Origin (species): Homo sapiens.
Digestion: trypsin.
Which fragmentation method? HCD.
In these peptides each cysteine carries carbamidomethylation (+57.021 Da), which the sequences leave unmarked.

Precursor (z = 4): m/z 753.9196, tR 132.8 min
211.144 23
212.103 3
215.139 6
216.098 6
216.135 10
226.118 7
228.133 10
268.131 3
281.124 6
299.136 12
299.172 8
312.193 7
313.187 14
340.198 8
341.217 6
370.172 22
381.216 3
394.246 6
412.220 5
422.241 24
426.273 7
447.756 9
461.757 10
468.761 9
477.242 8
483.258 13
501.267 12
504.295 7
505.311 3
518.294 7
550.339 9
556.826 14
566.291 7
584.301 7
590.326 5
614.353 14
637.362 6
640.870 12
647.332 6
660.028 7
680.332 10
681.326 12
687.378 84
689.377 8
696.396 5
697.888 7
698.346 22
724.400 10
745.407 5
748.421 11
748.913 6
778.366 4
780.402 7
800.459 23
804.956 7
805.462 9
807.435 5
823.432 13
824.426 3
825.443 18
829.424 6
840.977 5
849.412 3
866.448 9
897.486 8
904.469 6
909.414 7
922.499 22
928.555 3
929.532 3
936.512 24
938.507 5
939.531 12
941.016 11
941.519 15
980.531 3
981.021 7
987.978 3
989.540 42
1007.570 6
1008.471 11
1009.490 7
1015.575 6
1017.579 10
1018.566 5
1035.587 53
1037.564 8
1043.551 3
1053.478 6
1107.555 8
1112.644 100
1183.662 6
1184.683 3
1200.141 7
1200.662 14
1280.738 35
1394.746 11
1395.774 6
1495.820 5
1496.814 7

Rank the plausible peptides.
LPTSSKPPGAVPSNALTNPAPSKLPINSTR
How sure: secure, 99%

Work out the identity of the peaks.
211.144 [b2], 212.103 [internal-NP], 215.139 [internal-LT], 216.098 [internal-TN], 216.135 [internal-SK], 226.118 [internal-PGA], 228.133 [internal-IN], 281.124 [internal-PSN-H2O], 299.136 [internal-PSN], 299.172 [internal-NAL], 312.193 [b3], 313.187 [internal-SKP], 370.172 [internal-PSNA], 381.216 [b4-H2O], 412.220 [internal-PINS], 422.241 [internal-PPGAV], 426.273 [internal-PSKL], 468.761 [b10++], 477.242 [y4], 483.258 [internal-PSNAL], 501.267 [internal-PTSSK], 518.294 [b11++], 556.826 [y10++], 584.301 [internal-PSNALT], 590.326 [y5], 614.353 [b6], 640.870 [y12++], 660.028 [y19+++], 687.378 [y6], 689.377 [y13-NH3++], 697.888 [y13++], 748.421 [y14++], 800.459 [y7], 804.956 [y15++], 805.462 [y15++ 13C], 897.486 [y17++], 928.555 [y8], 936.512 [b10], 941.016 [y18++], 941.519 [y18++ 13C], 980.531 [y19-H2O++], 981.021 [y19-NH3++], 989.540 [y19++], 1015.575 [y9], 1017.579 [b11-H2O], 1018.566 [b11-NH3], 1035.587 [b11], 1112.644 [y10], 1183.662 [y11], 1200.141 [y24++], 1280.738 [y12], 1495.820 [y14], 1496.814 [y14 13C]

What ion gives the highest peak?
m/z 1112.644 represents y10, namely the last 10 residues (PSKLPINSTR), charge 1+.

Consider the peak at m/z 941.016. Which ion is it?
The peak at m/z 941.016 comes from y18++, that is, the last 18 residues (SNALTNPAPSKLPINSTR), charge 2+.